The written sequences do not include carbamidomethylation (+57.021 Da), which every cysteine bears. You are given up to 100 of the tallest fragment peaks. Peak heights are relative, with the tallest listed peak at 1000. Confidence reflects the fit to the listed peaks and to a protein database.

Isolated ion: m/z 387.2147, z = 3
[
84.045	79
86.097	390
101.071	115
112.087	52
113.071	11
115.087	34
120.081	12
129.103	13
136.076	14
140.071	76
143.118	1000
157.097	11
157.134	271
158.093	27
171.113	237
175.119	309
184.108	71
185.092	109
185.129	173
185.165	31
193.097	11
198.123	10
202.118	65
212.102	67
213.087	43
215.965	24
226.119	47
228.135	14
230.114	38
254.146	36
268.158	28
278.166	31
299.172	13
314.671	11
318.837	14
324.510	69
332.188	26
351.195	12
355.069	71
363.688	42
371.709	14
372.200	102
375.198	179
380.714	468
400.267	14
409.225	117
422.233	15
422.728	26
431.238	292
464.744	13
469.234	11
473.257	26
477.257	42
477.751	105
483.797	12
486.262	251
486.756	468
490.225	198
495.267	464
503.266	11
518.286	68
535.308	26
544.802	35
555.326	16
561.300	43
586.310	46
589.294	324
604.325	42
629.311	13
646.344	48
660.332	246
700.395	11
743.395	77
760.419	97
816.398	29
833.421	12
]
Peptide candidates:
1) AVQTPQGFRR, very strong
Chemical formula: C50H82N18O14
Calculated mass: 1158.6258 Da
Share of listed intensity explained: 60%
From protein: 2-C-methyl-D-erythritol 4-phosphate cytidylyltransferase (ispD, Q0RBN7)
Observed mass: 1158.622 Da
Order not fixed by the main ion series: G7-R9
Labelled peaks: y1 175.12, y4 535.31, y4++ 268.16, y5++ 332.19, y6 760.42, y6++ 380.71, y7++ 431.24, y8++ 495.27, y9++ 544.80, b2 171.11, b3 299.17, y1-NH3 158.09, y4-NH3 518.29, y5-NH3 646.34, y6-NH3 743.40, y6-NH3++ 372.20, y7-H2O++ 422.23, y7-NH3++ 422.73, y8-H2O++ 486.26, y8-NH3++ 486.76, a2 143.12, int PQ-CO 198.12, int QT-CO 202.12, int QT-H2O 212.10, int PQ 226.12, int VQ 228.14, int QT 230.11, int PQGFR 586.31, imm. Q-NH3 84.05, imm. Q 101.07, imm. R-NH3 112.09, imm. F 120.08

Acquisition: Sample organism: Frankia alni ACN14a. The sample: strain: ACN14a. Proteins were cut into peptides with trypsin. MS/MS acquired on Q Exactive.